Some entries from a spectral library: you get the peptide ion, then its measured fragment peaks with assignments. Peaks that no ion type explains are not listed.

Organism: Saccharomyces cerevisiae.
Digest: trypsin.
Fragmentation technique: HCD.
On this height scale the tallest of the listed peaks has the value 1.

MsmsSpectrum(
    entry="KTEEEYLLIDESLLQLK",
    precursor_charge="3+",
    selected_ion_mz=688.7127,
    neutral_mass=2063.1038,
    mz=[102.056, 129.103, 130.087, 136.077, 147.114, 260.199, 388.259, 445.197, 501.341, 617.279, 701.464, 780.349, 893.430, 945.538, 1006.516, 1058.613],
    intensity=[0.308, 0.404, 0.266, 1.000, 0.339, 0.270, 0.198, 0.161, 0.321, 0.207, 0.221, 0.491, 0.841, 0.531, 0.491, 0.203],
    label=["E immonium", "y(1)-H2O", "y(1)-NH3", "Y immonium", "y(1)", "y(2)", "y(3)", "int(IDES)", "y(4)", "b(5)", "y(6)", "b(6)", "b(7)", "y(8)", "b(8)", "y(9)"]
)
How sure: 99%